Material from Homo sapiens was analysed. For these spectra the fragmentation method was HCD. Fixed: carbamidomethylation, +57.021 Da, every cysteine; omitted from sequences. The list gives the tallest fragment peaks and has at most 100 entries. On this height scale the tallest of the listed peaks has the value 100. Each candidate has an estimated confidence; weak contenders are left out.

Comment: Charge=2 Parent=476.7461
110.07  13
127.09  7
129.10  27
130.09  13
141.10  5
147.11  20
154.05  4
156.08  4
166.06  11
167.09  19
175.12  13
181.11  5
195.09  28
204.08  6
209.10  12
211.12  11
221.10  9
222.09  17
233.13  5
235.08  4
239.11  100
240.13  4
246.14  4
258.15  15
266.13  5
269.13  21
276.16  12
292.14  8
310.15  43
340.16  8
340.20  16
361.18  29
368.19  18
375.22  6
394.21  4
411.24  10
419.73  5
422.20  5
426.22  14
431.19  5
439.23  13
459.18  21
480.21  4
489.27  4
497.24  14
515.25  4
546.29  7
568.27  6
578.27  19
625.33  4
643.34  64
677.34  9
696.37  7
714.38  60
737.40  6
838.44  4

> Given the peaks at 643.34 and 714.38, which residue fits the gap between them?
The interval measures 71.04 and matches alanine (A), residue mass 71.04.

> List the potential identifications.
THAPGNVEK
Chance of being right: 99%

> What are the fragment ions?
110.07 immonium H, 129.10 y1-H2O, 130.09 y1-NH3, 147.11 y1, 181.11 internal-HA-CO, 209.10 internal-HA, 211.12 a2, 221.10 b2-H2O, 239.11 b2, 258.15 y2-H2O, 269.13 internal-PGN, 276.16 y2, 292.14 b3-H2O, 310.15 b3, 340.16 internal-APGN, 368.19 internal-PGNV, 375.22 y3, 426.22 y8++, 489.27 y4, 497.24 internal-PGNVE, 546.29 y5, 578.27 b6, 625.33 y6-H2O, 643.34 y6, 677.34 b7, 696.37 y7-H2O, 714.38 y7

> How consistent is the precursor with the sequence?
The calculated m/z equals 476.7460; accordingly, the error equals +0.3 ppm.